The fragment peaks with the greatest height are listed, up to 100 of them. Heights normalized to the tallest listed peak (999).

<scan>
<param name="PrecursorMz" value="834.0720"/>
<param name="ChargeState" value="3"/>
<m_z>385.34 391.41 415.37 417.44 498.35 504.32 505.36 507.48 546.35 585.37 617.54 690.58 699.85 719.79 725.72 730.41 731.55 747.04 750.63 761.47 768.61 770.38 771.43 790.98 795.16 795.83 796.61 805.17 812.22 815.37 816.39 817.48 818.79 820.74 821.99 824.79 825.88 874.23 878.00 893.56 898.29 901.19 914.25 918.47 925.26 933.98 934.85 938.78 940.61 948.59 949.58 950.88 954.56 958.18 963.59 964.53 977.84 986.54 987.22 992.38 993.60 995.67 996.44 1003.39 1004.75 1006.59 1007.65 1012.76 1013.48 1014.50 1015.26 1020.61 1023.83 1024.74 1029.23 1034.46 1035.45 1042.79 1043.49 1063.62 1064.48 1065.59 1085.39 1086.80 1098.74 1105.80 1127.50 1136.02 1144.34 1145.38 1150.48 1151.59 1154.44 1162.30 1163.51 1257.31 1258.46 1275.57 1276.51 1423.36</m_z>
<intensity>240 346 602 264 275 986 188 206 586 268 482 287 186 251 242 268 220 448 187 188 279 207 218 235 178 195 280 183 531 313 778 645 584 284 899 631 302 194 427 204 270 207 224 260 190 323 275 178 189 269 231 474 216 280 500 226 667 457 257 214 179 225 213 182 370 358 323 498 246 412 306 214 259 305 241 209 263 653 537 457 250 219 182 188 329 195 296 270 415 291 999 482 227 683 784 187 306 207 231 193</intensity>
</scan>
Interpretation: TVLADDSAGDYAMILAM(+15.99)LSELER [0.65]; or TVLADDSAGDYAM(+15.99)ILAMLSELER [0.25]
Positional isomers that this scan does not fully resolve.
Observed mass: 2499.194 Da
Fragment assignments for the leading candidate:
- b4, 385.34
- y3, 417.44
- y4, 546.35
- b17^2+, 878.00
- y7, 893.56
- b19^2+, 977.84
- b20^2+, 1042.79
- y21^2+, 1150.48
- b22^2+, 1163.51

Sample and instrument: Organisms in this study: Bathymodiolus thermophilus and Bathymodiolus azoricus. Recorded for this sample: material: gill tissue. Protease: trypsin. Fragment tolerance: 0.5 m/z.